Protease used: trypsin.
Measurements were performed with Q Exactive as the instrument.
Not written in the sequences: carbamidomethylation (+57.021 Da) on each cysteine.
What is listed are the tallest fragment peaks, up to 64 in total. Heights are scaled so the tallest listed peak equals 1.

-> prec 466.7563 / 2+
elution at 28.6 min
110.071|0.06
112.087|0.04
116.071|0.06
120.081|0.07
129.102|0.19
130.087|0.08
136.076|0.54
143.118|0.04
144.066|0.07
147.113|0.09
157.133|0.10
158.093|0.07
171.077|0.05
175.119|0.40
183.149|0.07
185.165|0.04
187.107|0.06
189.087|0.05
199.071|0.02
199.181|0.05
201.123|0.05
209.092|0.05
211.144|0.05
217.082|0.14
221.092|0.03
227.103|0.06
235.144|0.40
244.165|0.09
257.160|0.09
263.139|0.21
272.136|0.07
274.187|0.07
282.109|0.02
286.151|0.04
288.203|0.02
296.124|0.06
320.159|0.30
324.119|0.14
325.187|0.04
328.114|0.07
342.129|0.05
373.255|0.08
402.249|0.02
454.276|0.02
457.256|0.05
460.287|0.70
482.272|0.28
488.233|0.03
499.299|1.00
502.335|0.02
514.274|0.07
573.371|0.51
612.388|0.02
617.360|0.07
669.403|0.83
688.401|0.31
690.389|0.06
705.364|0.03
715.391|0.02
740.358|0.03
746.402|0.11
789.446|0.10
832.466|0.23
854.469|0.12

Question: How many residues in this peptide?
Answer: 8 amino acid residues.

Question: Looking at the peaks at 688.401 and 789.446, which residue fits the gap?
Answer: The spacing of 101.045 matches threonine (T), whose residue mass is 101.048.

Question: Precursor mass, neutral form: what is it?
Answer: The m/z less the proton mass (1.00728), all multiplied by 2, is 931.498 Da.

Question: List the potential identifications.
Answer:
* (ac)-TTDISVVR, probability 99%

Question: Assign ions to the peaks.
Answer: 112.087 [immonium R-NH3]; 116.071 [a1]; 144.066 [b1]; 158.093 [y1-NH3]; 175.119 [y1]; 227.103 [b2-H2O]; 257.160 [y2-NH3]; 274.187 [y2]; 342.129 [b3-H2O]; 373.255 [y3]; 460.287 [y4]; 573.371 [y5]; 688.401 [y6]; 789.446 [y7]
Probable co-eluting peptide: VYGIPINR, 2+, precursor 466.27. Ions: 263.139 [b2]; 320.159 [b3]; 499.299 [y4]; 669.403 [y6]; 832.466 [y7]